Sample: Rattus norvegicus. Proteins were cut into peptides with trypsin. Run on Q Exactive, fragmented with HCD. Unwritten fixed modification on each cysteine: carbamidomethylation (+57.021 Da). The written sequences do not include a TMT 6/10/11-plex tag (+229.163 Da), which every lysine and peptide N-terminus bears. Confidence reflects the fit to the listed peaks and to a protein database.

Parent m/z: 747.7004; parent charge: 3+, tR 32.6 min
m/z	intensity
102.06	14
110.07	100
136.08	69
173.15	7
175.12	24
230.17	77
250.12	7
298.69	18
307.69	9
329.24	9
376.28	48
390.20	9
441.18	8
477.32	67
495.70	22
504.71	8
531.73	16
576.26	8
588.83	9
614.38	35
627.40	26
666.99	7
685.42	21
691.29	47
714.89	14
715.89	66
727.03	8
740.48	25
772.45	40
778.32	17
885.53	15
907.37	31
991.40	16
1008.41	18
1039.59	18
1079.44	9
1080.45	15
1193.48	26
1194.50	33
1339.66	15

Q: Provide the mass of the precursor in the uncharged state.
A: That works out to 2240.079 Da: (m/z − 1.00728) × 3.

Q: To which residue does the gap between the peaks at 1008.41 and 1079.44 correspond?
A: The peaks are 71.03 apart, matching alanine (A) with residue mass 71.04.

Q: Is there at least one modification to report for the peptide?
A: No, nothing to report.

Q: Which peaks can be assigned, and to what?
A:
102.06 imm E
110.07 imm H
136.08 imm Y
230.17 cleaved tag
298.69 y(3)-H2O++
307.69 y(3)++
376.28 y(1)
390.20 b(1)
477.32 y(2)
576.26 b(3)
614.38 y(3)
685.42 y(4)
691.29 b(4)
772.45 y(5)
778.32 b(5)
885.53 y(6)
907.37 b(6)
1008.41 b(7)
1079.44 b(8)
1193.48 b(9)
1194.50 b(9) isotope

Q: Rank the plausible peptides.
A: CADDSETANYISAHTK
Posterior probability: 99%
Lower-ranked matches: none found

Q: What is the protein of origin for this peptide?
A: E3 ubiquitin-protein ligase ARIH2 (Arih2, A0A8I6A0Y1), residues 283 to 298.